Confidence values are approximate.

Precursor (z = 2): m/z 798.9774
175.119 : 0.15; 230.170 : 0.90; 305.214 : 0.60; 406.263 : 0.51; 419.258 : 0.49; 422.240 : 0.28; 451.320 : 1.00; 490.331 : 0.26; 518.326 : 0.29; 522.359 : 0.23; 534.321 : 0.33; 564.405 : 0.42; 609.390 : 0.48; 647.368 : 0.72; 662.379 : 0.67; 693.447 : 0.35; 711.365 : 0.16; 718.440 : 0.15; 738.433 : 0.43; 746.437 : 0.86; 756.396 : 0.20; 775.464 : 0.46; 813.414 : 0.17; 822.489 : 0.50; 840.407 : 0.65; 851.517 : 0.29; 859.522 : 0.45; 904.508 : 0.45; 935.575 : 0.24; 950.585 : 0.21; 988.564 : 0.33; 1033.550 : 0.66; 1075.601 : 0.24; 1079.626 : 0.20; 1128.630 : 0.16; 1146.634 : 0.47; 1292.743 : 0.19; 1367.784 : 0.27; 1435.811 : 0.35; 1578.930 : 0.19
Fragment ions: 451.32 y1, 522.36 y2, 609.39 y3, 738.43 y4, 851.52 y5, 950.59 y6, 1079.63 y7, 419.26 b1, 518.33 b2, 647.37 b3, 746.44 b4, 859.52 b5, 988.56 b6, 1075.60 b7, 1146.63 b8, 1128.63 b8-18, 490.33 a2, 718.44 a4, 305.21 intact tag
Ranking:
- (+304.21)-NVEVIESAK(+304.21) [0.99]
PTMs: a TMTpro tag on the N-terminus and a TMTpro tag on K9
Chemical formula: C58[13C]14H123N13[15N]4O22
Precursor mass error: +1.4 ppm
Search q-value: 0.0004
Organism: Mus musculus
Measured neutral mass: 1595.940 Da

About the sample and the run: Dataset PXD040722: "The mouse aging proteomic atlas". Organism of origin: Mus musculus. Proteomic atlas of aging across eight mouse tissues (aorta, brain, heart, kidney, liver, lung, gastrocnemius muscle, abdominal skin) from male mice aged 6, 15, 24 and 30 months, with 4 biological replicates per age. Whole-tissue lysates and, for five tissues, a low-soluble protein-enriched fraction were analysed with TMT16plex labelling, so each multiplexed run combines all ages. Recorded for this sample: strain: C57BL/6J; genotype: wild type; mixed in run: ages 6, 15, 24 and 30 months. Proteins were digested with trypsin. Which instrument? Orbitrap Fusion Lumos.